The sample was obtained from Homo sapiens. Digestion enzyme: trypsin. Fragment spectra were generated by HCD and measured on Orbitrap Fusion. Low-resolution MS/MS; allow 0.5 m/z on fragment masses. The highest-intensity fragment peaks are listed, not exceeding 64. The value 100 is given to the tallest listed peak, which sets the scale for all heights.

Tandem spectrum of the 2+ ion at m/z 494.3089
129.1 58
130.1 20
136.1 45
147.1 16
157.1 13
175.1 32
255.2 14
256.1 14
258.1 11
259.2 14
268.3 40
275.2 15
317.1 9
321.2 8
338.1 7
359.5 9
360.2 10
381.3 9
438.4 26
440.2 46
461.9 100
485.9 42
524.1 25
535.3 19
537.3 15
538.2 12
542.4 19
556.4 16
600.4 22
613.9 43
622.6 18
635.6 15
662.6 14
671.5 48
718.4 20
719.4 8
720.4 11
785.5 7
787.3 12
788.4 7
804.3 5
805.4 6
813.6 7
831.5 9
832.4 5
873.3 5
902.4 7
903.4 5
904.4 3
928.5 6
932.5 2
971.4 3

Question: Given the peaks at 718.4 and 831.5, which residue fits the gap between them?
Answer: Observed 113.1, residue mass 113.1, matched to leucine or isoleucine (L/I).

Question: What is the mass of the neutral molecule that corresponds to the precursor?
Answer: The expression (m/z − 1.00728) × 2 evaluates to 986.603 Da.

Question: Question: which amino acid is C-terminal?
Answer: That is arginine (R).

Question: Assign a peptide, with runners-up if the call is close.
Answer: {"RIPAVIYR": "confident, 99%"}

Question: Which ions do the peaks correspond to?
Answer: a1 (129.1), immonium Y (136.1), y1-H2O (157.1), y1 (175.1), y2-NH3 (321.2), y2 (338.1), b4 (438.4), b5 (537.3), y6 (718.4), y6 isotope (719.4), a7 (785.5), b7 (813.6), y7 (831.5), y7 isotope (832.4)